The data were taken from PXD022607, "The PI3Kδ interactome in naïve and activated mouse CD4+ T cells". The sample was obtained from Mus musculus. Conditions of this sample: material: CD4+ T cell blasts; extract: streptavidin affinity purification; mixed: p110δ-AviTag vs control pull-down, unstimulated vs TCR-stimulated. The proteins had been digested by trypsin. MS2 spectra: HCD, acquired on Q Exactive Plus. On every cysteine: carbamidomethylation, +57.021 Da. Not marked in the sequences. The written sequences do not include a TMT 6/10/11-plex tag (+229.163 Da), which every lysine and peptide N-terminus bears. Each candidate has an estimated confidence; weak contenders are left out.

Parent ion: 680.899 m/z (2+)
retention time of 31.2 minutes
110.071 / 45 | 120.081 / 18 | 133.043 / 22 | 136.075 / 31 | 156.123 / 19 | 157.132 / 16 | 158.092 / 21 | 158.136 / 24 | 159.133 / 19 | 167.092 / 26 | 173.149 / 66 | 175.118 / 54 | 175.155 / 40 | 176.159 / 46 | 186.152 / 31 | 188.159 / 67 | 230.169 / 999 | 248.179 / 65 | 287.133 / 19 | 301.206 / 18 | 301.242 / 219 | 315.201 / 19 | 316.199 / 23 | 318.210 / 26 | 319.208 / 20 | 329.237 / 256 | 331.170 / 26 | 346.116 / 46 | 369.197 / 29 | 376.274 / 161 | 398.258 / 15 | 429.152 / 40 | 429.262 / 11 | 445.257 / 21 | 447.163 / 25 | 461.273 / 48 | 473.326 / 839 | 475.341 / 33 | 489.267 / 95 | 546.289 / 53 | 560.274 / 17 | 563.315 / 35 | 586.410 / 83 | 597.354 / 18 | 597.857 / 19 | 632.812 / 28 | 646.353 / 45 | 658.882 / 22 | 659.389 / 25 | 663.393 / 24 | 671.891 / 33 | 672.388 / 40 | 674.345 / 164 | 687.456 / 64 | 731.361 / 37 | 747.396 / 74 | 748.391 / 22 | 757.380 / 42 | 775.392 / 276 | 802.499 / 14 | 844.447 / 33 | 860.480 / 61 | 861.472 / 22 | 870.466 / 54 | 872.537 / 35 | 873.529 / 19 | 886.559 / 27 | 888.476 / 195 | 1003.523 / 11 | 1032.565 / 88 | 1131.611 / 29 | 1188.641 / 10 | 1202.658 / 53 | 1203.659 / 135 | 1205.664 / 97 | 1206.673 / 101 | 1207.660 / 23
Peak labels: 376.274 y1, 473.326 y2, 586.410 y3, 687.456 y4, 872.537 y6, 1032.565 y7, 329.237 b1, 489.267 b2, 546.289 b3, 674.345 b4, 775.392 b5, 888.476 b6, 757.380 b5-H2O, 870.466 b6-H2O, 301.242 a1, 461.273 a2, 646.353 a4, 747.396 a5, 860.480 a6, 671.891 prec-H2O(2+), 672.388 prec-NH3(2+), 287.133 internal-GQT, 346.116 internal-CGQ, 447.163 internal-CGQT, 133.043 imm. C(cam), 230.169 cleaved tag
Possible peptides:
- VCGQTLPK, near certain, 99%
Formula: C54[13C]8H107N13[15N]2O16S | Calculated monoisotopic mass: 1359.7950 Da | Matched intensity: 71% | Bond coverage: 7 of 7 | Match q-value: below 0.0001 | Measured neutral mass: 1359.783 Da | Order taken from the database: none